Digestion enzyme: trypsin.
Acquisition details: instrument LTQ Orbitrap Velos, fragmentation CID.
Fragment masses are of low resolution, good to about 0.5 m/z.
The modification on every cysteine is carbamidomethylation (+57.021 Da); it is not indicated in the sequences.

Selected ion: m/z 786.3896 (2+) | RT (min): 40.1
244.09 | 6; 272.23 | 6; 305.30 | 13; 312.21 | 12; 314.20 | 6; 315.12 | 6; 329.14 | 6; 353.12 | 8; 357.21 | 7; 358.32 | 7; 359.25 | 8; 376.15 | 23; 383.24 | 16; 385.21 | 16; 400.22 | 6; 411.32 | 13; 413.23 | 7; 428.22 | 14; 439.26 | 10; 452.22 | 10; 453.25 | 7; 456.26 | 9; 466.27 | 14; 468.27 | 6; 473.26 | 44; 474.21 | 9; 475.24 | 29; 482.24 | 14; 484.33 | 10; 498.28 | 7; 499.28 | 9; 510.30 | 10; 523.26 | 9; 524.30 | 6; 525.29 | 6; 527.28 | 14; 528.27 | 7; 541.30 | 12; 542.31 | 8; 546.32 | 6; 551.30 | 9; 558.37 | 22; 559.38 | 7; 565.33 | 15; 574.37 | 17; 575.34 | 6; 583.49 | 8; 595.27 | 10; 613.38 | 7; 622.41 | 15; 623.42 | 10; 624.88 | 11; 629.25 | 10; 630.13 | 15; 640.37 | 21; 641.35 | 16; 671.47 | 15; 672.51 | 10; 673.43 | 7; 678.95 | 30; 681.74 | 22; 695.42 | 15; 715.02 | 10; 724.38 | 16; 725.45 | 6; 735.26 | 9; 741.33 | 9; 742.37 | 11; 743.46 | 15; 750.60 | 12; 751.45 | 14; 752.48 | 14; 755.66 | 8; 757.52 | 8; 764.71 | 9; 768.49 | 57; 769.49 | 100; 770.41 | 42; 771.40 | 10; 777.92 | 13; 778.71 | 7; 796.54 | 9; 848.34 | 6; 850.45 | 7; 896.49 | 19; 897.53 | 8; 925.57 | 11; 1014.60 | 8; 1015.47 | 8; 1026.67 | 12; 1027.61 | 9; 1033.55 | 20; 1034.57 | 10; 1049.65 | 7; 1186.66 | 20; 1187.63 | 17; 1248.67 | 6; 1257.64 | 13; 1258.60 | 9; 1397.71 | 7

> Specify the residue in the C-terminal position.
That is arginine (R).

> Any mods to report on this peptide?
The answer is no.

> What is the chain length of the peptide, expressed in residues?
14 residues in total.

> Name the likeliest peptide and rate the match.
SQVACTETHGNLVR, 99%

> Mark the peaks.
315.12 → b3
358.32 → a4
484.33 → y4-NH3
541.30 → y5-NH3
546.32 → b5
558.37 → y5
559.38 → y5+i
629.25 → b6-H2O
630.13 → b6-NH3
678.95 → y12^2
695.42 → y6
796.54 → y7
925.57 → y8
1014.60 → b9
1026.67 → y9
1027.61 → y9+i
1186.66 → y10
1187.63 → y10+i
1257.64 → y11
1258.60 → y11+i
1397.71 → b13

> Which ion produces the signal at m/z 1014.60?
m/z 1014.60 is identified as b9, representing the first 9 residues (SQVACTETH), charge 1+.

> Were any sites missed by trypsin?
Missed cleavages: none.